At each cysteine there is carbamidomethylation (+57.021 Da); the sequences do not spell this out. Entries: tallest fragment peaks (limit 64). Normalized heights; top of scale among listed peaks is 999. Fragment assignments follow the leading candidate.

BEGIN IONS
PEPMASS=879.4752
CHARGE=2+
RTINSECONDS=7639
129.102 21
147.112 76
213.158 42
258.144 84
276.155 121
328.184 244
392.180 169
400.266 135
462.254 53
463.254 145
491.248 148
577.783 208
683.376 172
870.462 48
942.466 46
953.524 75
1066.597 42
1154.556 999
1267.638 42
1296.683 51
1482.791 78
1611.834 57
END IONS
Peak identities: y1 +K = 147.112; y2 +E = 276.155; y4 +SV = 462.254; b8 = 953.524; b9 +L = 1066.597; b11 +TE = 1296.683; b13 +SV = 1482.791; b14 +E = 1611.834; y1-H2O = 129.102; y2-H2O = 258.144; precursor-H2O^2+ = 870.462
Assignment: MVVRQPLELTESVEK, probability 90%
PTMs: none; Formula: C76H132N20O25S; Calculated monoisotopic mass: 1756.9393 Da; Precursor error: -2.0 ppm; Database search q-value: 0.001; From protein: Small ribosomal subunit protein uS9 (rpsI, Q88N96); Position in protein: 46-60; Measured neutral mass: 1756.936 Da
Apparently also in the isolation window: VLDYLPDQMPADKPR (2+), giving b2 = 213.158; b3 = 328.184; y3 = 400.266; b4 = 491.248; y6 = 683.376; y10 = 1154.556; y11 = 1267.638

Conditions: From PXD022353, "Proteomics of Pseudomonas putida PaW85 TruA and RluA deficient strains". The sample was sourced from Pseudomonas putida KT2440. Digestion of the proteins employed trypsin. Note that the instrument was LTQ Orbitrap XL.